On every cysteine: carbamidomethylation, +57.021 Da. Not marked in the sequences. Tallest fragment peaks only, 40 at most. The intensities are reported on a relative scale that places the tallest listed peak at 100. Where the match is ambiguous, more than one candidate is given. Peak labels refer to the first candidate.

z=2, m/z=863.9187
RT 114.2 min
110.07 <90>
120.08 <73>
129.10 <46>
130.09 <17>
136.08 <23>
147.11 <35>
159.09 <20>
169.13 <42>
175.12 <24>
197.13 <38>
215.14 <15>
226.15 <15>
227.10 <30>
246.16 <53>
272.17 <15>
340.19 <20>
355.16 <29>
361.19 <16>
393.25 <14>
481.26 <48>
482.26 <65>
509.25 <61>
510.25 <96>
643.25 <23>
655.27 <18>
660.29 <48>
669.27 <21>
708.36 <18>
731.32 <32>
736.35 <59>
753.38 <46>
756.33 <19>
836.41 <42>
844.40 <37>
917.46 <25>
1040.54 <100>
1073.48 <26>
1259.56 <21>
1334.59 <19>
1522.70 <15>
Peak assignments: 147.11 (y1 +K), 393.25 (y3 +FV), 1073.48 (y9), 1259.56 (y10 +W), 226.15 (b2 +KP), 1334.59 (b11), 129.10 (y1-H2O), 130.09 (y1-NH3), 120.08 (Imm-F), 159.09 (Imm-W)
Interpretation: KPELWSDDFTDFVK [90%]
Precursor mass error: -1.2 ppm
Cleavages seen: 5 of 13
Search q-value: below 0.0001
Organism: Mus musculus
Neutral mass: 1725.823 Da

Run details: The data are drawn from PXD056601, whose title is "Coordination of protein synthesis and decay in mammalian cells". Species: Mus musculus. Proteolytic enzyme: trypsin. Fragmentation was carried out by HCD, with Orbitrap Exploris 480 as the instrument.